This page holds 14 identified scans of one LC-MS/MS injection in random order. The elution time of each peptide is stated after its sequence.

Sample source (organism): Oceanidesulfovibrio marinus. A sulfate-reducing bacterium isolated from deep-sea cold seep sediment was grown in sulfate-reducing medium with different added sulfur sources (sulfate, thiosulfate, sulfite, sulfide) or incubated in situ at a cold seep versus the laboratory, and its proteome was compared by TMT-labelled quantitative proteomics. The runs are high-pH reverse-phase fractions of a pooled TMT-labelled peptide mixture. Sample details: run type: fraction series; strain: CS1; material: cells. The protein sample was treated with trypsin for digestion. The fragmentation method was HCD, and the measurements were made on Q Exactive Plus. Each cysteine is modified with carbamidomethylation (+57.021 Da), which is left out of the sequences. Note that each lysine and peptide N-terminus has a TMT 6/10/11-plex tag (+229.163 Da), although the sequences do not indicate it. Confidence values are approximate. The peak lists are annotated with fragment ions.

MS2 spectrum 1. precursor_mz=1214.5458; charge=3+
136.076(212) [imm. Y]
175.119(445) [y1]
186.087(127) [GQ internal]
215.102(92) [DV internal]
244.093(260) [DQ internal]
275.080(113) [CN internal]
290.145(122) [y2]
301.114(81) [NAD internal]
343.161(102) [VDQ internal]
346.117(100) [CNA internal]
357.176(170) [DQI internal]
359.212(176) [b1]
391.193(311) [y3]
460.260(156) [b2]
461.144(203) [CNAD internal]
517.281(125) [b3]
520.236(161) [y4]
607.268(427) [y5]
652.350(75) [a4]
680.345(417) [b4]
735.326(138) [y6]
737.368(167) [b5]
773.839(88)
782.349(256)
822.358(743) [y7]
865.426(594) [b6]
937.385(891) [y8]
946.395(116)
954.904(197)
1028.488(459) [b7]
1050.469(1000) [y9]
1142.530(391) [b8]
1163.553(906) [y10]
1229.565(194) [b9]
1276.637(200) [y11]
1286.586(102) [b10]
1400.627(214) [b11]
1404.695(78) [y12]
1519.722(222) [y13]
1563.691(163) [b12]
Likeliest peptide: ETGYGQYNSGNYCNADVDQIILDSQSETDR (near certain)
Recorded at 40.6 min

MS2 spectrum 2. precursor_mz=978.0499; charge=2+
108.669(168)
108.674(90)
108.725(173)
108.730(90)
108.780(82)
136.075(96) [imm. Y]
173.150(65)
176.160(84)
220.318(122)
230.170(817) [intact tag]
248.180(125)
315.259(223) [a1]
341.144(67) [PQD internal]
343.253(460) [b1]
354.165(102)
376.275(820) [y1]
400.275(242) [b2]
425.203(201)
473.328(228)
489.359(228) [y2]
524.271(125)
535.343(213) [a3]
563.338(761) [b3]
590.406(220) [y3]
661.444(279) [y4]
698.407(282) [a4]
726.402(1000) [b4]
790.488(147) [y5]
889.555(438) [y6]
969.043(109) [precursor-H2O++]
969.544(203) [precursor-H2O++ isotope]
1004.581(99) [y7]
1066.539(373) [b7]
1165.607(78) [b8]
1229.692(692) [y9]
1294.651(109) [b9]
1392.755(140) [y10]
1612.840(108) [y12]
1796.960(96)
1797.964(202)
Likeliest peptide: LGYYPQDVEATIK (near certain)
Recorded at 43.3 min

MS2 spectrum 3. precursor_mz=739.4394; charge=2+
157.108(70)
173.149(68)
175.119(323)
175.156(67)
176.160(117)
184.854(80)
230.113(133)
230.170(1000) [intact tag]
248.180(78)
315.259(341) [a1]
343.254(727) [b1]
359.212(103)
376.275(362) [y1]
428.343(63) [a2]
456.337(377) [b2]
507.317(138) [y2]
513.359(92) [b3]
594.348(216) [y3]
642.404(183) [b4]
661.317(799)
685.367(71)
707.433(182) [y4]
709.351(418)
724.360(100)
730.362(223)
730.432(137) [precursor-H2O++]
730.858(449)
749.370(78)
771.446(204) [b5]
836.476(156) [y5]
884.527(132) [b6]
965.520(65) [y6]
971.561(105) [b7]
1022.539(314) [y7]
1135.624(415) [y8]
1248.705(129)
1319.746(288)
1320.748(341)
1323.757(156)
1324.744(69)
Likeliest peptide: ILGEELSMK (near certain)
Recorded at 44.1 min

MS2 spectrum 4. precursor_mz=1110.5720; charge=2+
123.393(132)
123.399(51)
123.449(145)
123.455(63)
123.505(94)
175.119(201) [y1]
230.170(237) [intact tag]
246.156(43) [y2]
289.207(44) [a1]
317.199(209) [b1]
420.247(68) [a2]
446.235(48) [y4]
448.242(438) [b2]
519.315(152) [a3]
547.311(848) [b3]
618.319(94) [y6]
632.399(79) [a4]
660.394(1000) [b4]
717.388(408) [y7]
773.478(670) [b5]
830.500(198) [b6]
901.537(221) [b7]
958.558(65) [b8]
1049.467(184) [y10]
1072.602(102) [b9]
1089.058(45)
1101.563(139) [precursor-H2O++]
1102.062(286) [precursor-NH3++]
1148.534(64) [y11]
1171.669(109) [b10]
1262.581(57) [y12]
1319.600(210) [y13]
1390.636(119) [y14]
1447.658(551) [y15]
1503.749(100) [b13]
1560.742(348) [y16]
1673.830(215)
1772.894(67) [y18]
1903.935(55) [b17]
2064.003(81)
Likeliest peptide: SMVIIGAGNVGCDVATEAAR (near certain)
Recorded at 41.3 min

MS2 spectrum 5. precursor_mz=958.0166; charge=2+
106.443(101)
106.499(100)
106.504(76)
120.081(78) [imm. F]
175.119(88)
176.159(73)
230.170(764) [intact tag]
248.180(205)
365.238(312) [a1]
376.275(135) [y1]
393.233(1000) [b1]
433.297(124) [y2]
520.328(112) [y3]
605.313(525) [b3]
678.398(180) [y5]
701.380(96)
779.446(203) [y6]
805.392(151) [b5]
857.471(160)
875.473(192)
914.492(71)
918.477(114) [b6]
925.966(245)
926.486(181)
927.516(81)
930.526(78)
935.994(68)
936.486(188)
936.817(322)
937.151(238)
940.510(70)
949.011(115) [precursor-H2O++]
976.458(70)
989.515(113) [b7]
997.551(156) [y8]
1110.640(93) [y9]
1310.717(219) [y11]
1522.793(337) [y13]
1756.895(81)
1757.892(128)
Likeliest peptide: YPDAELAFTGTSGK (near certain)
Recorded at 39.8 min

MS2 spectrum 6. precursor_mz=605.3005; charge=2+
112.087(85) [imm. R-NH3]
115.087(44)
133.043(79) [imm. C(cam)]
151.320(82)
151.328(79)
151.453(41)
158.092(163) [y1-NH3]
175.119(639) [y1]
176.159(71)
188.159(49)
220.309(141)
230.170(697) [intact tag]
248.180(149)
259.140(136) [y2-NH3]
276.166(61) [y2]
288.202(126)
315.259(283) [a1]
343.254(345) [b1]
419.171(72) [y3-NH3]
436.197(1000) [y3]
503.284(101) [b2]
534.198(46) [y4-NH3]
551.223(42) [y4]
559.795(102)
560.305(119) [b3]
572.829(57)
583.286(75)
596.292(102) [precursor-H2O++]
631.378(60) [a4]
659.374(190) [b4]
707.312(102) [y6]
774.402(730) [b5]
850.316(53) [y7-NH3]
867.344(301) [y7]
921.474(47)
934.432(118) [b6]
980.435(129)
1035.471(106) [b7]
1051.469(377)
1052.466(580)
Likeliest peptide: ICGVDCTR (near certain)
Recorded at 17.6 min

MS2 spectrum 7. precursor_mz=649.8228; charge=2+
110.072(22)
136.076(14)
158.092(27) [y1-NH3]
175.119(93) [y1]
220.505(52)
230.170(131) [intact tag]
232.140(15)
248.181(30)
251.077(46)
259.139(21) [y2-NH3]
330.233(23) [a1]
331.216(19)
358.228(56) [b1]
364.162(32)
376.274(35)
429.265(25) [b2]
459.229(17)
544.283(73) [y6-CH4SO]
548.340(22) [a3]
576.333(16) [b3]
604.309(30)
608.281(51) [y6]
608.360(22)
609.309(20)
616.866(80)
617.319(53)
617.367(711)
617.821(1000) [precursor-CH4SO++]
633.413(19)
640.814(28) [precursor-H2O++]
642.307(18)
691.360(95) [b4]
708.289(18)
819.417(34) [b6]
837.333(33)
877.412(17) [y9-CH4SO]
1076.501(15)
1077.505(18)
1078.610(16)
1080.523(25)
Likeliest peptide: QAFDGAM[Oxidation]GTR (near certain)
Recorded at 17.0 min

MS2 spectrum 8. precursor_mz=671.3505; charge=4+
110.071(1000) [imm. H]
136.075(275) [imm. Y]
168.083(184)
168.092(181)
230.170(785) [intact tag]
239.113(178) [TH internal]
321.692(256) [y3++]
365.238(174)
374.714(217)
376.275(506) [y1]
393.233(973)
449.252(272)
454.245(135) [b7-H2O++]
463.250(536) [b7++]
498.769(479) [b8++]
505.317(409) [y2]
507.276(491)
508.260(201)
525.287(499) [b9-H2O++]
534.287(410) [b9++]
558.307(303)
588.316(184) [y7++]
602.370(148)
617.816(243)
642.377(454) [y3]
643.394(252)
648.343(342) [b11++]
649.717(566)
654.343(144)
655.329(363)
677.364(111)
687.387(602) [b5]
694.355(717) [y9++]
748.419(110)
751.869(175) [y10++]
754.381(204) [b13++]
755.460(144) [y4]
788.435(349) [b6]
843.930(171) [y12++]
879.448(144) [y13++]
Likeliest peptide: AISADTHAAIDPDYQELHEK (near certain)
Recorded at 29.1 min

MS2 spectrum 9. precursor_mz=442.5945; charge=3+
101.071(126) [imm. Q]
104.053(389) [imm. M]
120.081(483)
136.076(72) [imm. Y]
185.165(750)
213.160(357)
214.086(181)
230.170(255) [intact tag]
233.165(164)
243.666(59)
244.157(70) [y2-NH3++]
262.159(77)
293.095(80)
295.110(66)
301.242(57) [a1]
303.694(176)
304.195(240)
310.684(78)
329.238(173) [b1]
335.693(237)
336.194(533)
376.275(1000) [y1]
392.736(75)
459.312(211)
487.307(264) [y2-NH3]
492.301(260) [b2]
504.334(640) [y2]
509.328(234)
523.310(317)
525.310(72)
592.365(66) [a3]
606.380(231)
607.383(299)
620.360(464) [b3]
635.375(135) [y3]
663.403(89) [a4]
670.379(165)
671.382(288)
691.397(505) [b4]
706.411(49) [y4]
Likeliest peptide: VYQAMQK (near certain)
Recorded at 25.9 min

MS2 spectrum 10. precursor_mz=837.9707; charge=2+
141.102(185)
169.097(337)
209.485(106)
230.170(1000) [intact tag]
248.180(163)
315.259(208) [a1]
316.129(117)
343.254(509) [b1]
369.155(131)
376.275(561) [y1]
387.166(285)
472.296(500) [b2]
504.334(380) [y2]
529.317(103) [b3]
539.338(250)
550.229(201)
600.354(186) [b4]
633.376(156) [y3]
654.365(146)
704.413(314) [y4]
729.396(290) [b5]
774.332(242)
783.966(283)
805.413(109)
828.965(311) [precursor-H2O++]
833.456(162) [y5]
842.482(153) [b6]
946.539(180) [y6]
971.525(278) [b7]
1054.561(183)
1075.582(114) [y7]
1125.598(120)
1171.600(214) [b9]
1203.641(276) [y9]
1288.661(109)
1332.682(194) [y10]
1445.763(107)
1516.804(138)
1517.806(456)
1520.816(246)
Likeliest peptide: LEGAELEAEQK (near certain)
Recorded at 31.6 min

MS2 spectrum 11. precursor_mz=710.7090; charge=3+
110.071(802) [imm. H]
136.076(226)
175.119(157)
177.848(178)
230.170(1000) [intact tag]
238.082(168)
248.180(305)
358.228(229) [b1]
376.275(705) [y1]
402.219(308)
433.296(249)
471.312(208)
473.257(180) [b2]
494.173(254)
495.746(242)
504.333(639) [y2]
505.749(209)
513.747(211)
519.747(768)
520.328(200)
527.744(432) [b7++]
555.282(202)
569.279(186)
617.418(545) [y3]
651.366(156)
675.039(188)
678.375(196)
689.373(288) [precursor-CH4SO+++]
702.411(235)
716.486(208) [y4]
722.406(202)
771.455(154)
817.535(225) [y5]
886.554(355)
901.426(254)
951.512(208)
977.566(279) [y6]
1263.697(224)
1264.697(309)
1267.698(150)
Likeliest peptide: QDM[Oxidation]APEHVCTVLQK (near certain)
Probably mixed in: GALTQAMGSK [z=2] - 471.312 (b3), 520.328 (y3), 651.366 (y4), 722.406 (y5), 771.455 (b6), 951.512 (y7)
Recorded at 28.0 min

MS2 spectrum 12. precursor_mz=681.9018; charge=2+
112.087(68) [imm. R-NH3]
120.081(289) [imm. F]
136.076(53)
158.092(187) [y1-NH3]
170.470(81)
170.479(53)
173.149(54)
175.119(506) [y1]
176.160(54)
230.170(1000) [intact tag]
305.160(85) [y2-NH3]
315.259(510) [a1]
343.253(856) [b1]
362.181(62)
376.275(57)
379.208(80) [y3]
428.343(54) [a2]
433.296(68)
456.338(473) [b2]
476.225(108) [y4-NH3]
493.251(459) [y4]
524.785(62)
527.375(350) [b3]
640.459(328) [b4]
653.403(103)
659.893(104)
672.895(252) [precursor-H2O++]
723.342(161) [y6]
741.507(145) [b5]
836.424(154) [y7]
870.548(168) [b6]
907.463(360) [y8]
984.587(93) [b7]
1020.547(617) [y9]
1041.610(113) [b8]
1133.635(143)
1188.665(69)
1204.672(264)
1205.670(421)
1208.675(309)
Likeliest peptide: ILAITENGFR (near certain)
Recorded at 45.0 min

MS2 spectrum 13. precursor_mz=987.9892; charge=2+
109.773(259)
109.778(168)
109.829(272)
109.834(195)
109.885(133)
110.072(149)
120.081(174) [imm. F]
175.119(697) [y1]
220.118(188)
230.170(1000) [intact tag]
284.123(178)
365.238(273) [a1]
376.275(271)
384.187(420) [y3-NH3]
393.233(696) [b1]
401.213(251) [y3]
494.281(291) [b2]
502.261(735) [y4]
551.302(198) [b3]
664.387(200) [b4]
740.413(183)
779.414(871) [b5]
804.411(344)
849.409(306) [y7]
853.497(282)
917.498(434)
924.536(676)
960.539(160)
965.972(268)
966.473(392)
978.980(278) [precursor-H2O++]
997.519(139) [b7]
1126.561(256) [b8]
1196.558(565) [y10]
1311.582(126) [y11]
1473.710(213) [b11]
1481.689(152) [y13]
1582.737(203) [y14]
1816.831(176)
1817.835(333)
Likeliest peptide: YTGLDFAEAFETPER (near certain)
Recorded at 49.7 min

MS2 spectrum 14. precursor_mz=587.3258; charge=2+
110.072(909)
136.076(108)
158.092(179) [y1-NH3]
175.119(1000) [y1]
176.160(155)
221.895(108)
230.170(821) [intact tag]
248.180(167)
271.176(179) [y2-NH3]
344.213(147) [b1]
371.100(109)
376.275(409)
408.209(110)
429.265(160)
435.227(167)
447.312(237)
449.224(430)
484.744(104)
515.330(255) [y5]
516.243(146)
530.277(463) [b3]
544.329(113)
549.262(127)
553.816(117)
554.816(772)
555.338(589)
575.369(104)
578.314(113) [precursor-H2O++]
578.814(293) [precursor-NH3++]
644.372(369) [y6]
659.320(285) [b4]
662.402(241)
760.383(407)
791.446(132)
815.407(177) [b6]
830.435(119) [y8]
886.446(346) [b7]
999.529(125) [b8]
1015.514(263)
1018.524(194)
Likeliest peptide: NADEVGAIR (near certain)
Recorded at 17.7 min